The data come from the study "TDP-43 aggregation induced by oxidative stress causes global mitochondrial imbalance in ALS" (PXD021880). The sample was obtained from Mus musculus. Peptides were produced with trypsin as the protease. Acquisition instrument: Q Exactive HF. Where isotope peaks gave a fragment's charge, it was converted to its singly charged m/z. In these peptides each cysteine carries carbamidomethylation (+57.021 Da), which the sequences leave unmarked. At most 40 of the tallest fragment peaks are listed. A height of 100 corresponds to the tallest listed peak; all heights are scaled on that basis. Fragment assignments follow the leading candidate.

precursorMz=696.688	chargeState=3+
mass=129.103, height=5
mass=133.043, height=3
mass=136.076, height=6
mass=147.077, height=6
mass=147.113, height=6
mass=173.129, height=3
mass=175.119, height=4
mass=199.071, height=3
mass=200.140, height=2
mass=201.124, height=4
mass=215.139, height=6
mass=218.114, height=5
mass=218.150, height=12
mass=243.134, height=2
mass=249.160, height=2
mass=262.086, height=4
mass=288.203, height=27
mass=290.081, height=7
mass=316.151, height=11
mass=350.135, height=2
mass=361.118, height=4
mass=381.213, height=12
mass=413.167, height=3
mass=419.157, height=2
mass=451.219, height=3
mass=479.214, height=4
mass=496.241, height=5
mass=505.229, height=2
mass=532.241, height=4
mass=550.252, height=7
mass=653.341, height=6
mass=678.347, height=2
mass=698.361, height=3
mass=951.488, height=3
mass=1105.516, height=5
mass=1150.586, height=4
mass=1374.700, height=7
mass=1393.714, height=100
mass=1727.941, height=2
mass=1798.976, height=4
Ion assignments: y(1) +R at 175.119 | y(14) at 1727.941 | y(15) +A at 1798.976 | b(2) +CE at 290.081 | b(3) +A at 361.118 | y(3)-NH3²⁺ at 200.140 | a(1) at 133.043 | a(2) at 262.086
Best match: CEATIEQLRAENQELKR (tentative, 60%)
Neutral mass: 2087.042 Da